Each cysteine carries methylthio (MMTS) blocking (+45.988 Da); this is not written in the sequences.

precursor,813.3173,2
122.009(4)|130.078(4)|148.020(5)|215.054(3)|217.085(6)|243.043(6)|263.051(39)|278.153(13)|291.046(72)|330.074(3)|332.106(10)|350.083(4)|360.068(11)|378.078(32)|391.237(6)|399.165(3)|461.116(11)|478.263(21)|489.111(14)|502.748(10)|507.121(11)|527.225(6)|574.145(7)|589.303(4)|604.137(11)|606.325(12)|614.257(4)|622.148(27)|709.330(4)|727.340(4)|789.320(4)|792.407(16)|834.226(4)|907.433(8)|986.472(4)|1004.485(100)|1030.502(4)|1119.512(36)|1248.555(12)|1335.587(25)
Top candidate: [Delta:H(2)C(2)]-CDSEDPDWQSLMK
ID confidence: 90%
PTMs: an acetaldehyde adduct on the N-terminus
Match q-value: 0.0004
Protein match: ShKT domain-containing protein (HPBE_LOCUS17348, A0A183G6L3)
Protein positions: 61-73
Organism: Heligmosomoides polygyrus
Observed mass: 1624.620 Da
Peak labels: 278.153 y2, 391.237 y3, 606.325 y5, 792.407 y6, 907.433 y7, 1004.485 y8, 502.748 y8 2+, 1119.512 y9, 1248.555 y10, 1335.587 y11, 291.046 b2, 378.078 b3, 507.121 b4, 622.148 b5, 834.226 b7, 589.303 y5-NH3, 986.472 y8-H2O, 360.068 b3-H2O, 489.111 b4-H2O, 604.137 b5-H2O, 263.051 a2, 350.083 a3, 332.106 int. DSE, 399.165 int. PDW, 527.225 int. PDWQ, 614.257 int. PDWQS, 727.340 int. PDWQSL

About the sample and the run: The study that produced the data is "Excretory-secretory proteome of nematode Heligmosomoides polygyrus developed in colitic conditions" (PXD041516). This sample is of Heligmosomoides polygyrus bakeri origin. Recorded for this sample: material: excretory-secretory products; time: L4 stage (6 days post infection). Protein digestion was performed with trypsin. Instrument for these spectra: LTQ Orbitrap Elite.